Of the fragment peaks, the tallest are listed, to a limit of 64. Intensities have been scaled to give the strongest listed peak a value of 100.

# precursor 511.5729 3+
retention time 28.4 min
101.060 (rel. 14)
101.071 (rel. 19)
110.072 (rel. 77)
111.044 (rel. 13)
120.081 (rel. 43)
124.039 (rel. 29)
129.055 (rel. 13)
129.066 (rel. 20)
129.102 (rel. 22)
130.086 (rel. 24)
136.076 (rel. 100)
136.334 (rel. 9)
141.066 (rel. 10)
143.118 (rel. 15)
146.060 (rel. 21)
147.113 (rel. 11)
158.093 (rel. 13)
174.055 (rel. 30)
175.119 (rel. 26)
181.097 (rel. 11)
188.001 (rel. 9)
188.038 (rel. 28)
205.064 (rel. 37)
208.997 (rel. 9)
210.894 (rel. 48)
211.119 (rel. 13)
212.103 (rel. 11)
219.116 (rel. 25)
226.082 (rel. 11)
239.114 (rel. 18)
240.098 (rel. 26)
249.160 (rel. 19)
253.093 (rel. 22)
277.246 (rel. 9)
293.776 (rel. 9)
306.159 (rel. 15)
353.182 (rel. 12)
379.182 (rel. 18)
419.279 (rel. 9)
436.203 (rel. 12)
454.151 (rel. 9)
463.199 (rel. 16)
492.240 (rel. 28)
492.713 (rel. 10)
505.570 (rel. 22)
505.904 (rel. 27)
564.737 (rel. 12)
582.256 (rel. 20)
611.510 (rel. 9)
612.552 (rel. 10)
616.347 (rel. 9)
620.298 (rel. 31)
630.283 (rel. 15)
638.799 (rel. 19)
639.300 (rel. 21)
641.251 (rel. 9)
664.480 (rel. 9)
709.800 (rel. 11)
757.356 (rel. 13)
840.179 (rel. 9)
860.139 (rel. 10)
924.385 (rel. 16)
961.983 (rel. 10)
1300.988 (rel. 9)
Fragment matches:
175.119 y1+
306.159 y2+
492.240 y3+
620.298 y4+
757.356 y5+
379.182 y5++
582.256 y8++
638.799 y9++
158.093 y1-NH3+
630.283 y9-NH3++
239.114 b2-H2O+
240.098 b2-NH3+
353.182 b3-NH3+
101.071 a1+
505.570 precursor-H2O+++
253.093 int(DH)
110.072 imm(H)
136.076 imm(Y)
505.904 precursor-H2O+++ iso1
639.300 y9++ iso1
Peptide: QQLYQDHQWMR [near certain]
Mods: none
Theoretical neutral mass: 1531.6990 Da
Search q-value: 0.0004
Source protein: Respiratory nitrate reductase 1 alpha chain (narG, P09152)
Protein positions: 1043-1053
Residues the ladder does not order: Y4-D6

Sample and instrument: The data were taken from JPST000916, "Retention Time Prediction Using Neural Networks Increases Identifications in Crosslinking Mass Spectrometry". Organism: Escherichia coli. Experimental condition: strain: K-12 BW25113; material: cell lysate (soluble high molecular weight proteome); treatment: crosslinked with disuccinimidyl suberate; extract: SEC fractions pooled, SCX and hSAX fractionation; fraction: SCX 18, hSAX 10. Proteolytic enzyme: trypsin. Mass spectrometer: Q Exactive.